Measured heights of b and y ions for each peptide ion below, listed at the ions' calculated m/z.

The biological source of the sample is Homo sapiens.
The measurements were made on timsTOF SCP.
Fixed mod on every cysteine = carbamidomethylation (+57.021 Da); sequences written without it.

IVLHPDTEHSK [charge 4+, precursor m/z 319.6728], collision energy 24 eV
(1162.585,35) = y10,
(813.374,30) = y7,
(716.321,10) = y6,
(407.190,69) = y7++,
(371.204,100) = y3

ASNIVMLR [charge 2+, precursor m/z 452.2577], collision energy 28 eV
(832.471,49) = y7,
(745.439,21) = y6,
(631.396,65) = y5,
(518.312,100) = y4,
(419.243,29) = y3,
(386.203,37) = b4

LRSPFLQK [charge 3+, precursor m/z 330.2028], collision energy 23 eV
(601.346,37) = b5,
(438.259,100) = y7++,
(388.255,56) = y3,
(357.224,68) = b3,
(275.171,36) = y2,
(270.192,61) = b2